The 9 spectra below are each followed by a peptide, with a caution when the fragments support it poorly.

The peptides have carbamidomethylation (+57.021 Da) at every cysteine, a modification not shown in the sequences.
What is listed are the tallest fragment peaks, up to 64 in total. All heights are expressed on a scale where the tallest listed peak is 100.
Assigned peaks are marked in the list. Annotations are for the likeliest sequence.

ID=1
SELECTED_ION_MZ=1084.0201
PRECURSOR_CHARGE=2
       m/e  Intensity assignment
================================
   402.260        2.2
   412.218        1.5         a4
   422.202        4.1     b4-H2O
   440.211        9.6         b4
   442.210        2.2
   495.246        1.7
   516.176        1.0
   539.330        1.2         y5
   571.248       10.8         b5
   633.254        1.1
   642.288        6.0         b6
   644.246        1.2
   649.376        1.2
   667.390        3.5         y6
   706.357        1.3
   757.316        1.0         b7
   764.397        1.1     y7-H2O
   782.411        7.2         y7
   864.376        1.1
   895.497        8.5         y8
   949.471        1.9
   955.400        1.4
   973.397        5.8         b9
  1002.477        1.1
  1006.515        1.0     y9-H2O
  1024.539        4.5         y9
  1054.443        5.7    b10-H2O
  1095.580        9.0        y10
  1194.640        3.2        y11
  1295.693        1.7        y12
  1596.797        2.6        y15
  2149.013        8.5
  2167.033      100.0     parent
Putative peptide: (pyro)-QISQMADDTVAELDQHLAAK
Assignment confidence: confident
Lower-ranked matches: n/a
Modified residues: cyclisation to pyroglutamate on the N-terminus; Backbone bonds with an ion: 12 of 19; Order not fixed by the main ion series: Q1-Q4, H16-K20

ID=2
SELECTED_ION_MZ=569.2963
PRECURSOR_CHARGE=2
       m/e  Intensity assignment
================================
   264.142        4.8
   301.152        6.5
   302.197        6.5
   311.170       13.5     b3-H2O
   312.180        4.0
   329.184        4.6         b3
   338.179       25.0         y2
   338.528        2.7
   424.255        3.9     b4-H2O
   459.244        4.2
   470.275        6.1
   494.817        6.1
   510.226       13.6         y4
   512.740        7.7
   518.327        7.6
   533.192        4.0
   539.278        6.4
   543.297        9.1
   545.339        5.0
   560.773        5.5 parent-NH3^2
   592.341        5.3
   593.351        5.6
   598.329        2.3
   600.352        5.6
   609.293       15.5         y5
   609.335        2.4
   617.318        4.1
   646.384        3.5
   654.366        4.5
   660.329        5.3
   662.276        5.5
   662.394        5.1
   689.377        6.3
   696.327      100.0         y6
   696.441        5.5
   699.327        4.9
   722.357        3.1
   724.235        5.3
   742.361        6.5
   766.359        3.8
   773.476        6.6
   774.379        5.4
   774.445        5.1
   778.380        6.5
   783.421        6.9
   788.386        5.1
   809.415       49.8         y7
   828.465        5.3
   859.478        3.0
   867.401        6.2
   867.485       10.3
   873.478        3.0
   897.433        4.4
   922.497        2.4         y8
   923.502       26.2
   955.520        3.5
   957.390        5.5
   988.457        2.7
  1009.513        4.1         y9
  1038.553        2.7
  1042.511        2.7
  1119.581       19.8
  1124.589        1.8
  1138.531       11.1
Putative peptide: QSLISVGDYR
Assignment confidence: confident
Lower-ranked matches: n/a
Modified residues: none; Backbone bonds with an ion: 7 of 9; Order not fixed by the main ion series: G7-D8, Y9-R10

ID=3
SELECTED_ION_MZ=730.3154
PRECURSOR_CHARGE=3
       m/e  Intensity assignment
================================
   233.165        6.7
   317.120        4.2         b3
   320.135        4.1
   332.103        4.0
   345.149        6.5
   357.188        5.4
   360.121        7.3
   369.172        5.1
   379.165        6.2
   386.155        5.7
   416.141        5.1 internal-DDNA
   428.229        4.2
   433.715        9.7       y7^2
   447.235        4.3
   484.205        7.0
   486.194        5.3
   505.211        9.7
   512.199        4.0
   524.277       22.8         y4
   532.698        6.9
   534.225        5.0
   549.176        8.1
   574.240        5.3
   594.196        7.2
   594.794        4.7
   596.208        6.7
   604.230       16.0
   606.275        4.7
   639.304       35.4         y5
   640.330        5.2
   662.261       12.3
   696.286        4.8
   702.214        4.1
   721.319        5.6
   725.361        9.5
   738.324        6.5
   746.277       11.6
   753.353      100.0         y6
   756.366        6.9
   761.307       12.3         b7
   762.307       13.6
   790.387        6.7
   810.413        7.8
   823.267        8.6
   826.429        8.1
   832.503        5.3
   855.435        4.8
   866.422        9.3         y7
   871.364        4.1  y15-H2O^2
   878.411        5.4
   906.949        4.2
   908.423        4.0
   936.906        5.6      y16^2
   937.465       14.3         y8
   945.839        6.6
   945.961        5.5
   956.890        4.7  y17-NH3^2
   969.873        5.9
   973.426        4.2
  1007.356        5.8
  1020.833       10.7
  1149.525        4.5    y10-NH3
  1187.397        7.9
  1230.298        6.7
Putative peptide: VCGLCGNFDDNAINDFTTR
Assignment confidence: fairly confident
Lower-ranked matches: n/a
Modified residues: only the fixed ones; Backbone bonds with an ion: 7 of 18; Order not fixed by the main ion series: V1-G3, L4-N7, F8-N11, F16-R19

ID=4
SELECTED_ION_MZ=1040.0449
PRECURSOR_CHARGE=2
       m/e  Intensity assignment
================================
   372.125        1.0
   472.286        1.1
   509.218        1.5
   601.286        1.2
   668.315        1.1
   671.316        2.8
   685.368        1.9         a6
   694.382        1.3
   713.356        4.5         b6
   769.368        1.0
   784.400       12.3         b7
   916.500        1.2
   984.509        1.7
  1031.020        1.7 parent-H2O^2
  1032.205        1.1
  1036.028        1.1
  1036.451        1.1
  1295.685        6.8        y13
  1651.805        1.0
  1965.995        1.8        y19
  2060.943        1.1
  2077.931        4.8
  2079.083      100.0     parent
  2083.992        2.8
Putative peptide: LPCQTLAPGPELGPSTAELK
Assignment confidence: tentative
Lower-ranked matches: n/a

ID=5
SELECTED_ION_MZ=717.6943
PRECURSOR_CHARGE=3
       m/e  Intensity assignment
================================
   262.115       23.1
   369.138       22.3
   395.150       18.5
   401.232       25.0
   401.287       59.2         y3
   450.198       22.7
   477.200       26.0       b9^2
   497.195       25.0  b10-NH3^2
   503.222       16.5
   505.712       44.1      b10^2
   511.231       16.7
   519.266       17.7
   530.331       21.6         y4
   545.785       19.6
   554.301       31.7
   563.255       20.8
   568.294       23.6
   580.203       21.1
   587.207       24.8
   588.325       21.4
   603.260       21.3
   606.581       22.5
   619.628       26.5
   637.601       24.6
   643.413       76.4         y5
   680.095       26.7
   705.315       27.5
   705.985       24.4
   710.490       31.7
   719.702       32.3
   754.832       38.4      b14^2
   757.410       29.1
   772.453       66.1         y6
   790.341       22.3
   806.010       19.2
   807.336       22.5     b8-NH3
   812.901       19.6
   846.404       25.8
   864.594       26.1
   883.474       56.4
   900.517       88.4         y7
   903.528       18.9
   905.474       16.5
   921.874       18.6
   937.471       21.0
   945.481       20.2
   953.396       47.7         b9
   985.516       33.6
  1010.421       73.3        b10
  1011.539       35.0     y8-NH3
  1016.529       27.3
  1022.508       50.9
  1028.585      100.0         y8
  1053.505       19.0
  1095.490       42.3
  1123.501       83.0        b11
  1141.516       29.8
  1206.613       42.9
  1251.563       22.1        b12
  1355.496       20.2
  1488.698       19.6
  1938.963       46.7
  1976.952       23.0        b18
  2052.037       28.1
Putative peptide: LGHDESGQEGLQQELELLR
Assignment confidence: confident
Lower-ranked matches: n/a
Modified residues: none; Backbone bonds with an ion: 9 of 18; Order not fixed by the main ion series: L1-E9

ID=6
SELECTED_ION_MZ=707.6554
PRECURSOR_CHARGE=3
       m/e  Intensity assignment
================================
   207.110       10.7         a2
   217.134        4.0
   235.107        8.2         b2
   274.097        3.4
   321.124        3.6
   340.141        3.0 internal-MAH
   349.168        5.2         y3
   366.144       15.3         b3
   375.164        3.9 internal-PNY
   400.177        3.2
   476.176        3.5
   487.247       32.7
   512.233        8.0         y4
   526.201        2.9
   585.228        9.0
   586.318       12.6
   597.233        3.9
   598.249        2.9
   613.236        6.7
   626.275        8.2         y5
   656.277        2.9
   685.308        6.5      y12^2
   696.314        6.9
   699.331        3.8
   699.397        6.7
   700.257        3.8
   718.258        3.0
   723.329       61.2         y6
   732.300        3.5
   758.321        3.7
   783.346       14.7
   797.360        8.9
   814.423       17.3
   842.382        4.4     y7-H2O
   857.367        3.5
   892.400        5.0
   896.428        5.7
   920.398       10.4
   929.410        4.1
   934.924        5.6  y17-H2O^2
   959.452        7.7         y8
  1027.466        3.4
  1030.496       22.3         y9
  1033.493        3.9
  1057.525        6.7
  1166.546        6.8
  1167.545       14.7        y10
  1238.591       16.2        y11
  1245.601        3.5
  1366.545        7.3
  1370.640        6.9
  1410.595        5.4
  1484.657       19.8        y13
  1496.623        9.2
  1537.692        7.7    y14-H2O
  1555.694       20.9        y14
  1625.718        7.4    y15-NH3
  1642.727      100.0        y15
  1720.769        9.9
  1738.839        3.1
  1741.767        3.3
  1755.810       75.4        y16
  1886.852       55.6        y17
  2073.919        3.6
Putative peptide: SFMISADMAHAVHPNYSDK
Assignment confidence: confident
Lower-ranked matches: n/a
Modified residues: none; Backbone bonds with an ion: 14 of 18; Order not fixed by the main ion series: S1-F2, V12-H13, S17-K19

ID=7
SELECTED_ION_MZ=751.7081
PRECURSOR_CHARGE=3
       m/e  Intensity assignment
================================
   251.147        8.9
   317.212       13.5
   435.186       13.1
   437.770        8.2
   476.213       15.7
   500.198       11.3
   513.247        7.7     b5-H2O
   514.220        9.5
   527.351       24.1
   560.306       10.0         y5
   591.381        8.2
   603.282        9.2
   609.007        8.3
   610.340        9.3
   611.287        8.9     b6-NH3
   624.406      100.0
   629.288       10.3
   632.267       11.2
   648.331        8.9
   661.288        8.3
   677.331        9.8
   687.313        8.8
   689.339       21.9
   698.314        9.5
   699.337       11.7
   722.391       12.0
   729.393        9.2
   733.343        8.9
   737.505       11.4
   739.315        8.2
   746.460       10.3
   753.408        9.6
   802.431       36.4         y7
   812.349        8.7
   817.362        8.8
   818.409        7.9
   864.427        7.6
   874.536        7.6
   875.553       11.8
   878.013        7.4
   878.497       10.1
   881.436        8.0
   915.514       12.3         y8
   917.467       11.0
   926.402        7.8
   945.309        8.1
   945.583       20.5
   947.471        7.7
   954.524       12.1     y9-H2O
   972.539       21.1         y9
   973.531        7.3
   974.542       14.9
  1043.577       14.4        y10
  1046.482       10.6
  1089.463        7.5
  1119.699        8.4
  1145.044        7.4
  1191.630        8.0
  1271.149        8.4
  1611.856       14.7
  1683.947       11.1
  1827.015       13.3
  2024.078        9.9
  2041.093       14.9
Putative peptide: MAVTQPNSSFFAGILEGELNK
Assignment confidence: fairly confident
Lower-ranked matches: n/a
Modified residues: none; Backbone bonds with an ion: 5 of 20; Order not fixed by the main ion series: M1-F11, L15-E16, G17-K21

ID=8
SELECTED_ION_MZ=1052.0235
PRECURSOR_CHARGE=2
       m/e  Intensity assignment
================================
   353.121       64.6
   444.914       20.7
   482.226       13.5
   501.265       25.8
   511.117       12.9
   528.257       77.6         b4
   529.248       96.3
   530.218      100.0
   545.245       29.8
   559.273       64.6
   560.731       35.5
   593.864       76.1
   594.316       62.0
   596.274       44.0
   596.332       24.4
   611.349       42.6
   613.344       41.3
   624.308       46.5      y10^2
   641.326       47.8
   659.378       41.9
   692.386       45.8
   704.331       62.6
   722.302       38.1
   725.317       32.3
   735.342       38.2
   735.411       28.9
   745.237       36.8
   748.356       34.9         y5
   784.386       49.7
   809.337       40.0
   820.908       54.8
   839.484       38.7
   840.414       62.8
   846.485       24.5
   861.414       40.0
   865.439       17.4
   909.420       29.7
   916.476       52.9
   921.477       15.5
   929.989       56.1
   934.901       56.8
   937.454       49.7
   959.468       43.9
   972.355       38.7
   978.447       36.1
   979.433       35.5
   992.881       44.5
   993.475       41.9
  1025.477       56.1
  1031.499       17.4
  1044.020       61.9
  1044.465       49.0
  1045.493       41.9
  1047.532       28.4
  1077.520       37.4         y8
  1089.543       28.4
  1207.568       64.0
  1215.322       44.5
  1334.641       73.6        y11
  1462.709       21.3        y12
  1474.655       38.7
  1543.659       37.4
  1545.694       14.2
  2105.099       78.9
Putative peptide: LNWNLQSGISELSYWHR
Assignment confidence: fairly confident
Lower-ranked matches: n/a
Modified residues: none; Backbone bonds with an ion: 6 of 16; Order not fixed by the main ion series: L1-N4, G8-I9, S10-L12, S13-R17

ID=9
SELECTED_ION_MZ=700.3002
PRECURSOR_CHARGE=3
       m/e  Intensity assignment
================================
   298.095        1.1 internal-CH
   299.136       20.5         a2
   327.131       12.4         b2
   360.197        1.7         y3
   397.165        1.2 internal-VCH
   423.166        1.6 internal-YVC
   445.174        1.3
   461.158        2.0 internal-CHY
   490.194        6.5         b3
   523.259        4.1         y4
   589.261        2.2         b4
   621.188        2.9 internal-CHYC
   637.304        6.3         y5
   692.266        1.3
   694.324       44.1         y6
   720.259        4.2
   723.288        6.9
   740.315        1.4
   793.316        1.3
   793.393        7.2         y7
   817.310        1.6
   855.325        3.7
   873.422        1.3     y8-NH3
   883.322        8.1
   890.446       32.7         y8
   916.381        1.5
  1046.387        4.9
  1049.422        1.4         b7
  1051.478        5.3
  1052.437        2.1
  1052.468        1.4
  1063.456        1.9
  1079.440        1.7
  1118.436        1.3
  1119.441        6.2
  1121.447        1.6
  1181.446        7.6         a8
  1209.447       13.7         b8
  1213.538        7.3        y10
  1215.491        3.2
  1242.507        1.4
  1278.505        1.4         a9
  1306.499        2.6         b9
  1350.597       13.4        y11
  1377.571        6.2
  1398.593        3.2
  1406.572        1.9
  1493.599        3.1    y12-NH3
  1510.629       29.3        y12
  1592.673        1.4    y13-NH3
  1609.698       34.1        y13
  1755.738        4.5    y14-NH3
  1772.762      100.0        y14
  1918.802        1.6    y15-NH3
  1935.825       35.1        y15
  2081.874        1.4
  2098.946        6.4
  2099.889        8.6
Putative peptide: YYYVCHYCPVGNYQGR
Assignment confidence: confident
Lower-ranked matches: n/a
Modified residues: only the fixed ones; Backbone bonds with an ion: 13 of 15; Order not fixed by the main ion series: Q14-R16

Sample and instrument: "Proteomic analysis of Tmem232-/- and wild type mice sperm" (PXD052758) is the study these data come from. The analysed material came from Mus musculus. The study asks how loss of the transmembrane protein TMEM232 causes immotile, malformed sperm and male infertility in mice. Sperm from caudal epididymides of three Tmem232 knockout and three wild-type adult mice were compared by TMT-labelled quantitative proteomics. Enzymatic digestion was performed using trypsin. The instrument used was timsTOF Pro. Processing: isotope clusters collapsed and converted to charge 1; other peaks left as measured.